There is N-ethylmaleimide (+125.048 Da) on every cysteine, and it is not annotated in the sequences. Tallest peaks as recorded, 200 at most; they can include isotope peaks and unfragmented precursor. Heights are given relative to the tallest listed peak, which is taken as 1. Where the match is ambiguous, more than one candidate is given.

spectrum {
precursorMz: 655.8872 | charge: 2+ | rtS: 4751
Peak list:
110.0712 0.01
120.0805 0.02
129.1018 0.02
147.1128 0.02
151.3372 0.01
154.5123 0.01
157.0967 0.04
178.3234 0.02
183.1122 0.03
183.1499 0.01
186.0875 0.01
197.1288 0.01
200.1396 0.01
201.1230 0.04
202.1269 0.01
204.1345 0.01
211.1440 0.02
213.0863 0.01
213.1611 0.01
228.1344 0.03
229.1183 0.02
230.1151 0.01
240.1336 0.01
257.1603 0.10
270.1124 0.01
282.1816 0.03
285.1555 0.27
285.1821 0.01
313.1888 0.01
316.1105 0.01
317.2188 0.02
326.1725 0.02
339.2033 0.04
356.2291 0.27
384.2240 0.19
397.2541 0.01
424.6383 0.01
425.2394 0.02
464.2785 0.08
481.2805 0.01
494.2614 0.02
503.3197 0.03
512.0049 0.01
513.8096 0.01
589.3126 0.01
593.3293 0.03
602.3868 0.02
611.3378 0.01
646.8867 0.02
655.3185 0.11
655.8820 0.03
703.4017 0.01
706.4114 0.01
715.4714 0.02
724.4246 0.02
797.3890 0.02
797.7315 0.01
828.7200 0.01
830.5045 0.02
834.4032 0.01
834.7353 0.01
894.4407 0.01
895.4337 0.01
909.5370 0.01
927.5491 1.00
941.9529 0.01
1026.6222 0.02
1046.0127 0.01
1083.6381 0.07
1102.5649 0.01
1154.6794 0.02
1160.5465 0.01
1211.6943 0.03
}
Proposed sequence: VGAGVPDIVSVLGK - confident, 99%
Calculated monoisotopic mass: 1309.7606 Da
Mass error: -0.5 ppm
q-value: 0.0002
Organism: Rhodotorula toruloides
Order taken from the database: S10-V11
Peaks accounted for:
ion	m/z
a(2)	129.1018
y(1)	147.1128
b(2)	157.0967
internal GAG	186.0875
internal VP	197.1288
a(3)	200.1396
internal DI-CO	201.1230
internal DI-CO isotope	202.1269
y(2)	204.1345
internal PD	213.0863
internal IV	213.1611
b(3)	228.1344
internal DI	229.1183
a(4)	257.1603
b(4)	285.1555
y(3)	317.2188
internal PDI	326.1725
a(5)	356.2291
b(5)	384.2240
internal VPDI	425.2394
y(9)++	464.2785
b(6)	481.2805
y(5)	503.3197
y(10)++	513.8096
y(6)	602.3868
internal PDIVSV	611.3378
p-H2O++	646.8867
y(7)	715.4714
y(8)	830.5045
y(9)-H2O	909.5370
y(9)	927.5491
y(10)	1026.6222
y(11)	1083.6381
y(12)	1154.6794
y(13)	1211.6943

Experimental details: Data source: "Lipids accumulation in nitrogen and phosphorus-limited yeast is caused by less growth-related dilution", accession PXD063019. The study covers Yarrowia lipolytica and Rhodotorula toruloides. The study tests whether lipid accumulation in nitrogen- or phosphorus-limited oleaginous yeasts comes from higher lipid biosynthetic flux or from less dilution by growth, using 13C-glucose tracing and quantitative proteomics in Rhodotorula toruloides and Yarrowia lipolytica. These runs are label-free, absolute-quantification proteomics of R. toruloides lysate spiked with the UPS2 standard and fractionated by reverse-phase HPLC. Sample conditions: strain: IFO0880; material: cells; method: label-free data-dependent acquisition, Orbitrap Fusion Lumos. Protease used: trypsin. For these spectra the fragmentation method was HCD.